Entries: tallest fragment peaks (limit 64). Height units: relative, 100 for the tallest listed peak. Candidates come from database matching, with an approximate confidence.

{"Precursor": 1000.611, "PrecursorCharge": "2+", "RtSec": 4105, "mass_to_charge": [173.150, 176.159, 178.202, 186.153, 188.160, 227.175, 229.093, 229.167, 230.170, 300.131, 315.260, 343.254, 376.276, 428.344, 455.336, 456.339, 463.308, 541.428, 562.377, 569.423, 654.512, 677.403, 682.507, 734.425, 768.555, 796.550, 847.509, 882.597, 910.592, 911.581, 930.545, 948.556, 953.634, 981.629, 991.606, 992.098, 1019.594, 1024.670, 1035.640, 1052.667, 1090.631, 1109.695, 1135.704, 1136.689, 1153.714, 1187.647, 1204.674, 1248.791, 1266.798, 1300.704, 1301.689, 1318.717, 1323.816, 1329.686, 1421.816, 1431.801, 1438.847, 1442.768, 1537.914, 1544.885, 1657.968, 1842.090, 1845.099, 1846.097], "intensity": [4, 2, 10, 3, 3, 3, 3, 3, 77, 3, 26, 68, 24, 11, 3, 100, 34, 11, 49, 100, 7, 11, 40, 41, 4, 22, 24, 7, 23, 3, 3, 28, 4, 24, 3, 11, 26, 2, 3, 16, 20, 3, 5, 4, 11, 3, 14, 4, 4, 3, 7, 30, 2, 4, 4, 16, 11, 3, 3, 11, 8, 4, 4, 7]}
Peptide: (+229.16)-LLLINNAATLGDVSK(+229.16) [secure]
Modified residues: a TMT 6/10/11-plex tag on the N-terminus and a TMT 6/10/11-plex tag on K15
Monoisotopic mass: 1999.2083 Da
Cleavages seen: 14 of 14
Protein match: Sepiapterin reductase (Spr, Q64105)
Neutral mass: 1999.207 Da
Order taken from the database: none
Fragment matches: [(227.175, "LL internal"), (229.093, "NN internal"), (230.170, "tag ion"), (300.131, "NNA internal"), (315.260, "a1"), (343.254, "b1"), (376.276, "y1"), (428.344, "a2"), (456.339, "b2"), (463.308, "y2"), (541.428, "a3"), (562.377, "y3"), (569.423, "b3"), (654.512, "a4"), (677.403, "y4"), (682.507, "b4"), (734.425, "y5"), (768.555, "a5"), (796.550, "b5"), (847.509, "y6"), (882.597, "a6"), (910.592, "b6"), (930.545, "y7-H2O"), (948.556, "y7"), (953.634, "a7"), (981.629, "b7"), (991.606, "parent-H2O^2"), (992.098, "parent-NH3^2"), (1019.594, "y8"), (1024.670, "a8"), (1035.640, "b8-NH3"), (1052.667, "b8"), (1090.631, "y9"), (1135.704, "b9-H2O"), (1136.689, "b9-NH3"), (1153.714, "b9"), (1187.647, "y10-NH3"), (1204.674, "y10"), (1248.791, "b10-H2O"), (1266.798, "b10"), (1300.704, "y11-H2O"), (1301.689, "y11-NH3"), (1318.717, "y11"), (1323.816, "b11"), (1421.816, "b12-NH3"), (1431.801, "y12"), (1438.847, "b12"), (1537.914, "b13"), (1544.885, "y13"), (1657.968, "y14")]

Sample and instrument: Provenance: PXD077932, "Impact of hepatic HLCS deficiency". Origin (species): Mus musculus. Liver lysed in 8 M urea/TEAB, digested with LysC and trypsin, TMT 10-plex labelled, basic pH reverse-phase fractionation into 24 fractions, each run 2 h on Easy nLC 1200 with Orbitrap Fusion Lumos, HCD MS2. Conditions of this sample: run type: fraction series; material: liver; genotype: Hlcs floxed; time: 24 h fasted; tmt mix: eGFP-injected control and iCre-injected Hlcs liver knockout; fraction: 12. The protease here was trypsin. Peptides were fragmented with HCD and the spectra were recorded on Orbitrap Fusion Lumos.